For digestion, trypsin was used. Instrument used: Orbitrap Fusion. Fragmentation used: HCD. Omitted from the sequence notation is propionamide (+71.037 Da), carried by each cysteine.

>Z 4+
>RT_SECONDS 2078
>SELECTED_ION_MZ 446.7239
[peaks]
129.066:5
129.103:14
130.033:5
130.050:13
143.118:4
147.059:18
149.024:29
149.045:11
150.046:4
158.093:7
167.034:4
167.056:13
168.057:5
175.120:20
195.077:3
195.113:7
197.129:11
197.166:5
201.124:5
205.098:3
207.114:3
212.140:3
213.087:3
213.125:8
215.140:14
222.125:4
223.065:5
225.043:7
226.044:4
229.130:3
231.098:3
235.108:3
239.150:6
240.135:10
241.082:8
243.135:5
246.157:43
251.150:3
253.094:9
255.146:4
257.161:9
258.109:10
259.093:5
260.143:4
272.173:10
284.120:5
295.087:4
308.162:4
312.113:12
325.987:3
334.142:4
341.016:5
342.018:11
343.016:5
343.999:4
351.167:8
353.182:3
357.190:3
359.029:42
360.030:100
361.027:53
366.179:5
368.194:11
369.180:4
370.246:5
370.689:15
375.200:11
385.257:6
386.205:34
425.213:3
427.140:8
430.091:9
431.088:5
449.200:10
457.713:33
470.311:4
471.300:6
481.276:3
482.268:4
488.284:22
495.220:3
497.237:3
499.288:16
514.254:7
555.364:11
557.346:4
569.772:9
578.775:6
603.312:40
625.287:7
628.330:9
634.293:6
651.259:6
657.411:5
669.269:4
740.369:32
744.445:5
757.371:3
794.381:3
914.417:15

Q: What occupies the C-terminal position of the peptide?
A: That is arginine (R).

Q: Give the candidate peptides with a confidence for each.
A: KQELEEICHDLEAR
Probability: 99%
Other possibilities: none

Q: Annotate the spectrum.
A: {"y_1-NH3": 158.093, "y_1": 175.120, "y_2-NH3": 229.130, "b_2-H2O": 239.150, "b_2-NH3": 240.135, "y_2": 246.157, "b_2": 257.161, "y_3-H2O": 357.190, "int(HDL)": 366.179, "b_3-H2O": 368.194, "b_3-NH3": 369.180, "y_6++": 370.689, "y_3": 375.200, "b_3": 386.205, "int(CHD)": 427.140, "y_7-NH3++": 449.200, "y_7++": 457.713, "b_4-H2O": 481.276, "y_4": 488.284, "int(HDLE)": 495.220, "b_4": 499.288, "y_8++": 514.254, "y_9-H2O++": 569.772, "y_9++": 578.775, "y_5": 603.312, "b_5": 628.330, "y_10-H2O++": 634.293, "y_6": 740.369, "b_6": 757.371, "y_7": 914.417}